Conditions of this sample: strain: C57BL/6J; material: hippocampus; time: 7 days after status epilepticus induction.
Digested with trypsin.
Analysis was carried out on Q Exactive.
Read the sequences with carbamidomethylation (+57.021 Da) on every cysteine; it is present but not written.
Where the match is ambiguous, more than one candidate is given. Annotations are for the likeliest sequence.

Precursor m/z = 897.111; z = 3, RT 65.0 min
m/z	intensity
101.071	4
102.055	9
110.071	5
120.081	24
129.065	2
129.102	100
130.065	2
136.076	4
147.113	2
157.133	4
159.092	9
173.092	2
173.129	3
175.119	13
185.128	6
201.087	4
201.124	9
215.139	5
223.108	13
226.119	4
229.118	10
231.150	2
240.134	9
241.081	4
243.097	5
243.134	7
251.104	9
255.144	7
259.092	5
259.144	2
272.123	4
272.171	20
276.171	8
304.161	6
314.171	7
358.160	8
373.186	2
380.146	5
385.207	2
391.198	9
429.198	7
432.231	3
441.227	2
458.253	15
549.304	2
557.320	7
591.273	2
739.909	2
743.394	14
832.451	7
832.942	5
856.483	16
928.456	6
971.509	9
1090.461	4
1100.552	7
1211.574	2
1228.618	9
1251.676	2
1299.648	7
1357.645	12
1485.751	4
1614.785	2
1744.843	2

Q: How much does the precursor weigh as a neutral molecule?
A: It comes to 2688.311 Da, via (m/z − 1.00728) × 3.

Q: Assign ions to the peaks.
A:
| m/z | ion |
|---|---|
| 175.119 | y1+ +R |
| 272.171 | y2+ +P |
| 458.253 | y3+ +W |
| 557.320 | y4+ +V |
| 743.394 | y5+ +W |
| 856.483 | y6+ +L |
| 971.509 | y7+ +D |
| 1100.552 | y8+ +E |
| 1228.618 | y9+ +Q |
| 1357.645 | y10+ +E |
| 1485.751 | y11+ +K |
| 1614.785 | y12+ +E |
| 276.171 | b2+ +FK |
| 391.198 | b3+ +D |
| 255.144 | y2-NH3+ |
| 441.227 | y3-NH3+ |
| 1211.574 | y9-NH3+ |
| 259.144 | b2-NH3+ |
| 373.186 | b3-H2O+ |
| 314.171 | internal-LEA |
| 358.160 | internal-DLE |
| 429.198 | internal-DLEA |
| 101.071 | imm. Q |
| 102.055 | imm. E |
| 120.081 | imm. F |
| 159.092 | imm. W |

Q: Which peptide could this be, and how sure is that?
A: FKDLEALEEEKEQEDLWVWPR
Probability: 99%
Other possibilities: none found

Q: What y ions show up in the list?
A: y1, y2, y3, y4, y5, y6, y7, y8, y9, y10, y11 and y12.

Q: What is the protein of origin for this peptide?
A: Brevican core protein (Bcan, Q61361), residues 454 to 474.